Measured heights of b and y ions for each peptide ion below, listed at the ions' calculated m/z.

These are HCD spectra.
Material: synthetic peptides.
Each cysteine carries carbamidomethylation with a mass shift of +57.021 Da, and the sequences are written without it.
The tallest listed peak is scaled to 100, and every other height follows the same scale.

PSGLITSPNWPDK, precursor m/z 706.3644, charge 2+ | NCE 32
1314.6688: 21 y12
1227.6368: 20 y11
1170.6154: 6 y10
1057.5312: 45 y9
1053.5364: 4 b10
944.4472: 76 y8
867.4570: 4 b9
843.3995: 32 y7
756.3675: 49 y6
659.3148: 3 y5
656.3614: 6 b7
569.3293: 4 b6
545.2719: 18 y4
468.2816: 27 b5
422.2034: 7 y7 2+
359.1925: 71 y3
355.1976: 100 b4
262.1397: 8 y2
242.1135: 70 b3
185.0921: 32 b2
147.1128: 15 y1

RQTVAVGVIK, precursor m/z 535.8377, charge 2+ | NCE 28
924.5625: 49 b9
914.5670: 3 y9
811.4785: 100 b8
786.5084: 1 y8
712.4100: 56 b7
685.4607: 1 y7
655.3886: 14 b6
586.3923: 3 y6
556.3202: 13 b5
515.3552: 5 y5
485.2831: 3 b4
462.7849: 2 b9 2+
416.2867: 14 y4
406.2429: 15 b8 2+
386.2146: 1 b3
359.2653: 5 y3
356.7086: 31 b7 2+
328.1979: 5 b6 2+
285.1670: 1 b2
278.6637: 2 b5 2+
260.1969: 81 y2
147.1128: 81 y1

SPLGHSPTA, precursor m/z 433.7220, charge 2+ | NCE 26
779.4046: 8 y8
777.3890: 16 b8
682.3519: 49 y7
676.3413: 4 b7
579.2885: 23 b6
569.2678: 30 y6
512.2463: 4 y5
492.2565: 15 b5
390.2060: 100 y8 2+
389.1981: 43 b8 2+
355.1976: 1 b4
341.6796: 6 y7 2+
338.6743: 13 b7 2+
298.1761: 9 b3
290.1479: 3 b6 2+
288.1554: 24 y3
246.6319: 1 b5 2+
191.1026: 12 y2
185.0921: 39 b2

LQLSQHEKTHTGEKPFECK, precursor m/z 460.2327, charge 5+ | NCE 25
686.0021: 7 y17 3+
680.3073: 38 y5
667.3139: 5 y11 2+
648.3074: 51 y16 3+
619.2967: 7 y15 3+
616.7900: 6 y10 2+
601.8174: 6 b10 2+
583.2545: 10 y4
576.6105: 49 y14 3+
548.2606: 48 y9 2+
530.9242: 25 y13 3+
497.7368: 14 y8 2+
497.2513: 7 b13 3+
487.9100: 5 y12 3+
454.2371: 10 b12 3+
445.2117: 15 y11 3+
435.2299: 7 b11 3+
411.5291: 13 y10 3+
365.8428: 6 y9 3+
355.2340: 5 b3
340.6573: 48 y5 2+
307.1435: 17 y2
242.1499: 100 b2
147.1128: 8 y1